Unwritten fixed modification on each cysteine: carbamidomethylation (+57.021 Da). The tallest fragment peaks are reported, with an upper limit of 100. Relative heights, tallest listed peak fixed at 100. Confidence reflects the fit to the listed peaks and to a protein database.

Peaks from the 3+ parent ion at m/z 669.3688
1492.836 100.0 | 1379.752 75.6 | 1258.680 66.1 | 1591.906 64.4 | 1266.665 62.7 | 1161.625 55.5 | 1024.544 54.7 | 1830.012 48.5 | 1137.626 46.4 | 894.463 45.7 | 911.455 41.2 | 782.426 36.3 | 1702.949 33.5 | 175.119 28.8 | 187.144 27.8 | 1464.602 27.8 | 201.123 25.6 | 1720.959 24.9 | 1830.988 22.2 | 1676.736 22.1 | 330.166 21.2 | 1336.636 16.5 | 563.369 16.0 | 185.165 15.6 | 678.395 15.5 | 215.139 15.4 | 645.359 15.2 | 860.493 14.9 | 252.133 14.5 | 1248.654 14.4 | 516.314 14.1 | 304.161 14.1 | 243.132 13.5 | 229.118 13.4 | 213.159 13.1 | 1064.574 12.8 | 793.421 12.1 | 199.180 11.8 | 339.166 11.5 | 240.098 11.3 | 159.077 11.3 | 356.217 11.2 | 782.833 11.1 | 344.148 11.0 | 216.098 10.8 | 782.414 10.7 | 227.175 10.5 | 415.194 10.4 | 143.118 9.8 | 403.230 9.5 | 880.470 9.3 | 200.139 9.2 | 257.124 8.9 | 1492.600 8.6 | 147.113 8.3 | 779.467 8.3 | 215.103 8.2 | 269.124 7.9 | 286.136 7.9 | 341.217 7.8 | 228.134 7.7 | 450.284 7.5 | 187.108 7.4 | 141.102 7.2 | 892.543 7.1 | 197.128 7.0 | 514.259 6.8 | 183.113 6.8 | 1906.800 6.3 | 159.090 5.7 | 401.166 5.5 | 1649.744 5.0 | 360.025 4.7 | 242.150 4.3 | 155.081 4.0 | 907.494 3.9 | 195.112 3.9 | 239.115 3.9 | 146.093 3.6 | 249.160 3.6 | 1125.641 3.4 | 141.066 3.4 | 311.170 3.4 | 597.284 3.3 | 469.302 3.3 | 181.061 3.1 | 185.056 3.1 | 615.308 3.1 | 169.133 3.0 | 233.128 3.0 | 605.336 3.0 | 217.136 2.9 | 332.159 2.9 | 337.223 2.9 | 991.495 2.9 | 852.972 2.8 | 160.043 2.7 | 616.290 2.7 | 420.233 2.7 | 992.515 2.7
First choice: ASQQVLLELLEHELVER (prob. 99%)
Modifications: none
Calculated mass: 2005.0844 Da
Matched intensity: 57%
Bonds covered: 15 of 16
Source protein: Serine/threonine-protein phosphatase 4 regulatory subunit 1 (NEMVEDRAFT_v1g117911, A7SGX4)
Protein positions: 121-137
Taxon: Nematostella vectensis
Fragment annotation:
1492.836 y12
1379.752 y11
1591.906 y13
1266.665 y10
1024.544 y8
1830.012 y15-18
1137.626 y9
911.455 y7
1702.949 b15
175.119 y1
201.123 internal VE-28
1830.988 y15-17
185.165 internal VL-28
215.139 internal LE-28
645.359 y5
860.493 y14^2+
1248.654 y10-18
516.314 y4
304.161 y2
243.132 internal LE
229.118 internal VE
213.159 internal VL
199.180 internal LL-28
159.077 b2
356.217 internal LLE
216.098 internal SQ
782.414 y6
227.175 internal LL
415.194 b4
403.230 y3
200.139 internal QV-28
257.124 internal QQ
269.124 b3-18
341.217 internal QVL
228.134 internal QV
514.259 b5
907.494 b16-18^2+
141.066 b2-18
469.302 internal LLEL

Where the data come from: Origin (species): Nematostella vectensis. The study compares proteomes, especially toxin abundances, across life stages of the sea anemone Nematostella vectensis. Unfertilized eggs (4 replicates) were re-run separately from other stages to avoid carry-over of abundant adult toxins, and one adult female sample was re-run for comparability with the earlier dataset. The proteins underwent trypsin digestion. Instrument used: Q Exactive. Multiply charged fragments may be listed at their singly charged m/z, since the data were charge-deconvoluted.